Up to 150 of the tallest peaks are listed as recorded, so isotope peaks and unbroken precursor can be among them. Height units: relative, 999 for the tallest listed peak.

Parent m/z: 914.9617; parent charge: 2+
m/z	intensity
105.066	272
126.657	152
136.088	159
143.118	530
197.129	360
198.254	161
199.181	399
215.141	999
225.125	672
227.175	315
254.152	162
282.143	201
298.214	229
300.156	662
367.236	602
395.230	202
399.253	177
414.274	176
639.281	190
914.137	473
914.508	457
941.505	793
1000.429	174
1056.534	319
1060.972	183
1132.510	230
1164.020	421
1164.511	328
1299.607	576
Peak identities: 941.505 y9, 1056.534 y10 +D, 1299.607 y12 +NE, 227.175 b2 +II, 298.214 b3 +A, 399.253 b4 +T, 199.181 a2, 300.156 int. IDA
Interpretation: IIATMNEDPIDAIAGER
Estimated confidence: high, 90%
Also possible: none found
Theoretical neutral mass: 1827.9037 Da; Precursor error: +2.8 ppm; Share of listed intensity explained: 33%; Bonds covered: 6 of 16; Protein match: Transcriptional activator RocR (rocR, P38022); Position in protein: 278-294; Precursor neutral mass: 1827.909 Da

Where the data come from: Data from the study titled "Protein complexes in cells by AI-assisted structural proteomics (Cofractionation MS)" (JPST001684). The origin of the sample is Bacillus subtilis subsp. subtilis str. 168. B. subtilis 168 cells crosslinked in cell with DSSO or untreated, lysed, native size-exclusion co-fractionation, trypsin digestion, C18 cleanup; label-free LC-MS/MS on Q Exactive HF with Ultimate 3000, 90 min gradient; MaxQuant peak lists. Conditions of this sample: strain: 168. Digested with trypsin.